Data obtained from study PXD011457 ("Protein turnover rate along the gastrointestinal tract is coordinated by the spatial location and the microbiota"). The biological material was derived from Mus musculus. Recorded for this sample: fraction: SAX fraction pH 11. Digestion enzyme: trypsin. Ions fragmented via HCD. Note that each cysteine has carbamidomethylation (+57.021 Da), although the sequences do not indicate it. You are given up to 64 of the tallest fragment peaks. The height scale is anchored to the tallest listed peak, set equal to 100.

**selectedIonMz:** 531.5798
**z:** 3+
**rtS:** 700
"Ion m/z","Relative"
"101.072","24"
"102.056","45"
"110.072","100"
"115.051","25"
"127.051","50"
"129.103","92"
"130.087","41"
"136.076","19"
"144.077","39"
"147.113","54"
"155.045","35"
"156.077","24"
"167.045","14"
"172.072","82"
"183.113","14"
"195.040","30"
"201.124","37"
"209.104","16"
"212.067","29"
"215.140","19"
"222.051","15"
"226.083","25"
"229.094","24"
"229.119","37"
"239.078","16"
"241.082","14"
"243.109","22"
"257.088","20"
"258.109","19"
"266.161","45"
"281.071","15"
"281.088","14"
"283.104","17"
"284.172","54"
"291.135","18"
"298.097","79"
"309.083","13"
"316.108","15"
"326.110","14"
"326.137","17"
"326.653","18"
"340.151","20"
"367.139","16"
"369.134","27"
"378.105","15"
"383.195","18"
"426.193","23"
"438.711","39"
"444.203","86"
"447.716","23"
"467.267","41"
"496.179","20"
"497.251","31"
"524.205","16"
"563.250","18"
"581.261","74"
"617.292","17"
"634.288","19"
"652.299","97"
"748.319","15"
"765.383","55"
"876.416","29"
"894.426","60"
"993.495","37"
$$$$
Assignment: NGGNQEVEIAHCHK
Conf.: near certain
Runners-up: none
Precursor mass error: +0.9 ppm
Share of listed intensity explained: 76%
Bond coverage: 10 of 13
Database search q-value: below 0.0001
Order not shown by the fragments: N1-G2, N4-E6
Peaks accounted for:
101.072 Q immonium
102.056 E immonium
110.072 H immonium
115.051 GG internal
129.103 y1-H2O
130.087 y1-NH3
144.077 a2
147.113 y1
155.045 b2-NH3
172.072 b2
201.124 EV-CO internal
209.104 AH internal
212.067 b3-NH3
229.094 b3
229.119 EV internal
243.109 NQ internal
258.109 QE internal
266.161 y2-H2O
284.172 y2
291.135 y4++
298.097 HC internal
326.110 b4-NH3
326.653 y5++
369.134 AHC internal
383.195 y6++
426.193 y3-H2O
438.711 y7-H2O++
444.203 y3
447.716 y7++
497.251 y8++
563.250 y4-H2O
581.261 y4
617.292 y10-NH3++
652.299 y5
765.383 y6
876.416 y7-H2O
894.426 y7
993.495 y8